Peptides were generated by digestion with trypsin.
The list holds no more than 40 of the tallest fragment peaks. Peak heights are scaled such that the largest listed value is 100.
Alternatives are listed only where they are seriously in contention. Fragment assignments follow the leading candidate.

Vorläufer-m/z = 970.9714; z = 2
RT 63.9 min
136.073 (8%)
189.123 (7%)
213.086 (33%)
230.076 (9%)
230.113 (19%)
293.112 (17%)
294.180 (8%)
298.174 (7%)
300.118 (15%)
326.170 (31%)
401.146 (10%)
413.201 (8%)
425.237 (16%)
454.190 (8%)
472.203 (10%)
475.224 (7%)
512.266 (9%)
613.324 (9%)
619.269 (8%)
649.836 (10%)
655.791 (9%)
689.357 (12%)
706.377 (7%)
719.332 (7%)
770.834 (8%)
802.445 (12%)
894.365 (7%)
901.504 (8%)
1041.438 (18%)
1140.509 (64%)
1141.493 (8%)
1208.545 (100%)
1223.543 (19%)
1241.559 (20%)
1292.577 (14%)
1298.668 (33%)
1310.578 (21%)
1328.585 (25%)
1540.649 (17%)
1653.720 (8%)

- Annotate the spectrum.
  1140.509 (b11), 326.170 (int(PDL)), 1328.585 (b13), 1310.578 (b13-H2O), 1241.559 (b12), 1223.543 (b12-H2O), 1041.438 (b10), 1540.649 (b15), 425.237 (int(PDLV)), 300.118 (int(SPD)), 401.146 (b4), 655.791 (b13-H2O^2), 230.076 (b2), 770.834 (b15^2), 1653.720 (b16), 413.201 (int(SPDL)), 894.365 (b9), 189.123 (y2)

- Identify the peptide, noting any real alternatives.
  NDGNPATHSFVTSPDLVVA (prob. 0.99)

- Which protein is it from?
  Aconitate hydratase, mitochondrial (SMACR_03518, A0A8S9A201), residues 467 to 485.

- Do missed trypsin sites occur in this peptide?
  Missed cleavages: none.

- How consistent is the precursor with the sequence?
  Taking 970.9711 as the calculated m/z, the error equals +0.3 ppm.